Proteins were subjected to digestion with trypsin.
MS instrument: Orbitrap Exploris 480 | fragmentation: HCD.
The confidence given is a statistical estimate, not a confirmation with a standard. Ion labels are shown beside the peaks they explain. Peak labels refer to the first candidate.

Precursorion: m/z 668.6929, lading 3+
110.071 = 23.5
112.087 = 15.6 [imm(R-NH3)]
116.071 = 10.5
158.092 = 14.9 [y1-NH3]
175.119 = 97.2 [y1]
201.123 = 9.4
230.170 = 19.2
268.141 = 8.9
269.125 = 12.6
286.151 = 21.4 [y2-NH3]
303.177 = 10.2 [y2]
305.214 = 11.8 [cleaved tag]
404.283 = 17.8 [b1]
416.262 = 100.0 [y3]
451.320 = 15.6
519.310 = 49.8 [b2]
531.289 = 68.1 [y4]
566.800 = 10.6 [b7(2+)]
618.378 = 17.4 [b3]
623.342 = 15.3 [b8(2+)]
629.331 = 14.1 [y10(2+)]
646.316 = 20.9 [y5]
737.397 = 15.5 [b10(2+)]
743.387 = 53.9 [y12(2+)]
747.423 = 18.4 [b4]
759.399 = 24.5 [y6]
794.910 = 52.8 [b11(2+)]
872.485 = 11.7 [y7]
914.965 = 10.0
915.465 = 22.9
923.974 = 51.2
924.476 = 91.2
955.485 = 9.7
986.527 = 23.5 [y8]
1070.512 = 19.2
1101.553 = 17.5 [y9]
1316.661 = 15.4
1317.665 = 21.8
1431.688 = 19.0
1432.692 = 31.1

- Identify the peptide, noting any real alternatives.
  #1 [TMTpro]-VDVERDNLLDDLQR: 0.99

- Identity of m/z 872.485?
  For m/z 872.485, the assignment is y7: the last 7 residues (LLDDLQR), charge 1+.